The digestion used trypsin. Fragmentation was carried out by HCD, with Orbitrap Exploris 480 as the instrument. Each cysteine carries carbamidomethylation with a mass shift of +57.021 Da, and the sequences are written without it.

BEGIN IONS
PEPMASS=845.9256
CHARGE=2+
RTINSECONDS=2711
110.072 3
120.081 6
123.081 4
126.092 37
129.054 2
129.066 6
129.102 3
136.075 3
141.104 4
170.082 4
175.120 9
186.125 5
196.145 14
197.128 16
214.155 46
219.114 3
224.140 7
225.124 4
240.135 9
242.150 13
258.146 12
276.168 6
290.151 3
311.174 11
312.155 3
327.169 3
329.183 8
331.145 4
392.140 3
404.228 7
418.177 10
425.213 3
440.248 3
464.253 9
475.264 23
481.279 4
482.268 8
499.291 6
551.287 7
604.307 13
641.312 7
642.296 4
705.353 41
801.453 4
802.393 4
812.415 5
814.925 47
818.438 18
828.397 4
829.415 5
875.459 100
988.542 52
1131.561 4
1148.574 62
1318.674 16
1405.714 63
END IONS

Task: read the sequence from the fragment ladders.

The neutral mass of the precursor (m/z 845.9256, 2+) is 1689.837 Da.

From the C-terminus, the y series, with water plus one proton (19.018) as its origin:
y1 175.120: +156.102 = R
y2 276.168: +101.048 = T
y3 404.228: +128.060 = Q
y4 475.264: +71.036 = A
y5 604.307: +129.043 = E
y6 705.353: +101.046 = T
y7 818.438: +113.085 = L/I
y8 875.459: +57.021 = G
y9 988.542: +113.083 = L/I
y10 1148.574: +160.032 = C(+57.02)
Taking the last y ion from MH+ leaves 542.27 = a stretch that the mass alone does not identify

b series, N-terminal residue first, counted from a proton (1.007):
b2 242.150: +241.143 = a gap, perhaps L/I + Q
b3 329.183: +87.033 = S

The complement of y 1148.574 lies 214.09 from b 329.183: a gap, perhaps D + V

From these steps alone: [gap 241.143]S[gap 214.09]CLGLTEAQTR. Any L could be I.

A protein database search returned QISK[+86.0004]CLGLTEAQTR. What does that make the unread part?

The gap of 241.143 is QI, calculated 241.143.
The gap of 214.09 is K[+86.0004], calculated 214.095.
Its calculated mass is 1689.836 Da, and the precursor gives 1689.837.

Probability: 0.99
Peak identities:
875.459: y8
1148.574: y10
988.542: y9
214.155: a2
705.353: y6
475.264: y4
818.438: y7
242.150: b2
604.307: y5
311.174: b3-18
175.120: y1
329.183: b3
224.140: b2-18
404.228: y3
276.168: y2
331.145: internal-CLG
225.124: b2-17
312.155: b3-17